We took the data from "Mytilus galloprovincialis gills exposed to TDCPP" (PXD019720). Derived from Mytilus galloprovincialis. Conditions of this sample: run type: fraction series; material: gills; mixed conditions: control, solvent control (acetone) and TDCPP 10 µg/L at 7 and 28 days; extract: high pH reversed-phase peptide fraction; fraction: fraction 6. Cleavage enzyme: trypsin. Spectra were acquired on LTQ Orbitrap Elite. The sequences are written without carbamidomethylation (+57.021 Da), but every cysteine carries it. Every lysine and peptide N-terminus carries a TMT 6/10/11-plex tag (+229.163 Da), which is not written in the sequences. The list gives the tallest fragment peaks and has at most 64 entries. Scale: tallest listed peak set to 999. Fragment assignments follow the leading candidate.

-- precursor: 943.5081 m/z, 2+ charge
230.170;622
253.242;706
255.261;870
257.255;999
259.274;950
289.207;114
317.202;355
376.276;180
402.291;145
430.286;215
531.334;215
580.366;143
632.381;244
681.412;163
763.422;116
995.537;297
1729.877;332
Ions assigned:
230.170,intact tag
317.202,b1
995.537,y8
632.381,b4
531.334,b3
430.286,b2
376.276,y1
681.412,y4
402.291,a2
580.366,y3
763.422,b5
289.207,a1
Best hit: SITTMQGGAETGFK
Conf.: almost certain
Elemental formula: C76[13C]8H138N18[15N]2O26S | Mass error: -0.2 ppm | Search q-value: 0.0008 | Organism: Mytilus galloprovincialis | Observed mass: 1885.002 Da